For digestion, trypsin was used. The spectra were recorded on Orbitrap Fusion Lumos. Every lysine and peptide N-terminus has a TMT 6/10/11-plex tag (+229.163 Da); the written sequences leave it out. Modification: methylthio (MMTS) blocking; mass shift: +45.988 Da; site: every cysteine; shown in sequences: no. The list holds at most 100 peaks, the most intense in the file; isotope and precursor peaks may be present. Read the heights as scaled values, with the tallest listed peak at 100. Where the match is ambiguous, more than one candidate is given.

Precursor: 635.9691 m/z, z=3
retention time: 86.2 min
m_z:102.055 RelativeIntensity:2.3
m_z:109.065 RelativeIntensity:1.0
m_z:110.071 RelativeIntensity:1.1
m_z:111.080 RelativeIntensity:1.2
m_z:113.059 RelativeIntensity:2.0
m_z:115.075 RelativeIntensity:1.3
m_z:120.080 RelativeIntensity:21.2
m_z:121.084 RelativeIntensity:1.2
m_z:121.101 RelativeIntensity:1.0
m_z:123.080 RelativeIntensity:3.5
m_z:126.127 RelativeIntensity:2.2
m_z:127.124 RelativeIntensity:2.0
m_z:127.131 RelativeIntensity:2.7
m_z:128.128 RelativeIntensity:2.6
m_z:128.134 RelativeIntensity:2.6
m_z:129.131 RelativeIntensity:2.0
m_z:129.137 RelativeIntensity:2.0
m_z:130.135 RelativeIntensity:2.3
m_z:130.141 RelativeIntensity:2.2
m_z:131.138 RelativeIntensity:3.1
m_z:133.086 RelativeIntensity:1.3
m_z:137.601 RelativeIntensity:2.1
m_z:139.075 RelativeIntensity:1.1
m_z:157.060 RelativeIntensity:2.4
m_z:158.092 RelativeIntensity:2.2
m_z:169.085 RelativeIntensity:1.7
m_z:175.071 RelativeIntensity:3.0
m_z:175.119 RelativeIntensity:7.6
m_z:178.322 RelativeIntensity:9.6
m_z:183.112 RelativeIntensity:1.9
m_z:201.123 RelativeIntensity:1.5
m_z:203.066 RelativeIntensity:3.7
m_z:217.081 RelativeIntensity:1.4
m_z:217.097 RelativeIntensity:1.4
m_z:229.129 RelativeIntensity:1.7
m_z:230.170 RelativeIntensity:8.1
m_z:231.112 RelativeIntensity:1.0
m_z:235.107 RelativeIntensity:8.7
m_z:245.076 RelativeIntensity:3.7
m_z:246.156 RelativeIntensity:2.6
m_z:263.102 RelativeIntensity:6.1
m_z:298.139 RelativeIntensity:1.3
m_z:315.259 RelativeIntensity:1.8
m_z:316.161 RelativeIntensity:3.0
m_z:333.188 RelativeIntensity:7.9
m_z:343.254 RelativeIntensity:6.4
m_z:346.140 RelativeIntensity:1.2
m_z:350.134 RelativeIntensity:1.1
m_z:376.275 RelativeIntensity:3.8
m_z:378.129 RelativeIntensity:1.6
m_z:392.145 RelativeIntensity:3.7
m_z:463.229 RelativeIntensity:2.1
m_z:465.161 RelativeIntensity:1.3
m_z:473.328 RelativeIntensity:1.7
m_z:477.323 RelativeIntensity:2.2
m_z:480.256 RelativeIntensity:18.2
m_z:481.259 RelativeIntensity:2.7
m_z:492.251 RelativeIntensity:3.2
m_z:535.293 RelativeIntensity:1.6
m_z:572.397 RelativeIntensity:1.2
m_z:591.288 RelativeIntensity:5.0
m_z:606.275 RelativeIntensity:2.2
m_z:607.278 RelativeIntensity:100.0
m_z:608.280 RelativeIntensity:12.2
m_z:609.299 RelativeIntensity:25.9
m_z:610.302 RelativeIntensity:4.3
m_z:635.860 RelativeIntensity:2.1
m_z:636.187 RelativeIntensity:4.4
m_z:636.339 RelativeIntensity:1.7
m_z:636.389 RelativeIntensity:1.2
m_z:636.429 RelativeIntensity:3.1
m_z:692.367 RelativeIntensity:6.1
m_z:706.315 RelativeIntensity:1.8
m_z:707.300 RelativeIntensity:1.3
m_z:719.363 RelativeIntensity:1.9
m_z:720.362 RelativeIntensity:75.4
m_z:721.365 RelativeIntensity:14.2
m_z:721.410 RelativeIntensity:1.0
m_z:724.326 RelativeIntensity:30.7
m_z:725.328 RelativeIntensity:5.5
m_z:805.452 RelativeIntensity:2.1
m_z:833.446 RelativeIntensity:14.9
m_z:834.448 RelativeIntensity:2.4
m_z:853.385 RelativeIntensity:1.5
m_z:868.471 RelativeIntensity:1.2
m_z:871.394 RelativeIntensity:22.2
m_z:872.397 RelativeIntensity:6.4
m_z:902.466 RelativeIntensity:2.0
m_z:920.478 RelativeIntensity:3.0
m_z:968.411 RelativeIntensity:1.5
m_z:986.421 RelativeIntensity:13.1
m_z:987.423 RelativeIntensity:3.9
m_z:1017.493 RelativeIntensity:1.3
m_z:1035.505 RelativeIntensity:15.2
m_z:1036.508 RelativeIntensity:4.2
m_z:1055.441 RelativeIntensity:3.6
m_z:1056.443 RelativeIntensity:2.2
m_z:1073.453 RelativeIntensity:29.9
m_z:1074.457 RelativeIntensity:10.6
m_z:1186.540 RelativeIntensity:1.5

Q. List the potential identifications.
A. ICDLLSDFDEFSAR
Posterior probability: 0.99
Next best: none

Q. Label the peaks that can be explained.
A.
b3 607.278
b4 720.362
y6 724.326
y9 1073.453
y5 609.299
y7 871.394
F immonium 120.080
y4 480.256
b7 1035.505
b5 833.446
b4+i 721.365
y8 986.421
b3+i 608.280
y9+i 1074.457
internal FS 235.107
intact tag 230.170
y3 333.188
y1 175.119
b1 343.254
y7+i 872.397
a4 692.367
internal DF 263.102
y6+i 725.328
y5-H2O 591.288
y5+i 610.302
b7+i 1036.508
y8+i 987.423
internal DE 245.076
internal SD 203.066
internal FDE 392.145
y9-H2O 1055.441
b2 492.251
reporter 131.138
internal SD-CO 175.071
y3-NH3 316.161
b6 920.478
y4+i 481.259
reporter 127.131
y2 246.156
reporter 128.128
reporter 128.134
b5+i 834.448
reporter 130.135
E immonium 102.055
y9-H2O+i 1056.443
y1-NH3 158.092
reporter 126.127
reporter 130.141
y4-NH3 463.229
a5 805.452
reporter 129.131
reporter 129.137
b6-H2O 902.466
reporter 127.124
internal LS-H2O 183.112
y6-H2O 706.315
a1 315.259
y2-NH3 229.129
internal DFD 378.129
y7-H2O 853.385
y10 1186.540
y8-H2O 968.411
internal LS 201.123
internal FS-H2O 217.097
internal DE-CO 217.081
internal SDFD 465.161
y6-NH3 707.300
b7-H2O 1017.493
F immonium+i 121.084
internal SDF 350.134